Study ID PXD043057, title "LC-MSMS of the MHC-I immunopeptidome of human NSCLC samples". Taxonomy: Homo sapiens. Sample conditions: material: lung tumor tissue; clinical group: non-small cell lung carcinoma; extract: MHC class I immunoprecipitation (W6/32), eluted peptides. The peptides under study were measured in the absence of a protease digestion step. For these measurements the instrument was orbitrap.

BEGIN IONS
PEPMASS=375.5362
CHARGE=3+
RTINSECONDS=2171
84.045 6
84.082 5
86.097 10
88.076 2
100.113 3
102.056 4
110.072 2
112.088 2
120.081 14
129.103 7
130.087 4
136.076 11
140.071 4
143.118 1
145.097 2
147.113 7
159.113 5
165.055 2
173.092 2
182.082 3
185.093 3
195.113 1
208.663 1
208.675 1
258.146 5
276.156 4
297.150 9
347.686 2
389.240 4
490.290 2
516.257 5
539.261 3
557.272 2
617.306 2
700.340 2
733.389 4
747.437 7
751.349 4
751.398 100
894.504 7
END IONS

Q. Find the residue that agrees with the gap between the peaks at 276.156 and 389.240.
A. Spacing 113.084 -> leucine or isoleucine (L/I), residue mass 113.084.

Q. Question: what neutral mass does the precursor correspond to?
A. 1123.587 Da, obtained as 3 × (m/z − 1.00728).

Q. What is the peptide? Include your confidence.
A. ETFRTTIEK - 99%

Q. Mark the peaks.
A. 84.045 = immonium E-H2O, 84.082 = immonium K-NH3, 86.097 = immonium L/I, 102.056 = a1, 112.088 = immonium R-NH3, 120.081 = immonium F, 129.103 = y1-H2O, 130.087 = y1-NH3, 147.113 = y1, 258.146 = y2-H2O, 276.156 = y2, 389.240 = y3, 490.290 = y4, 516.257 = b4-H2O, 617.306 = b5-H2O, 747.437 = y6, 894.504 = y7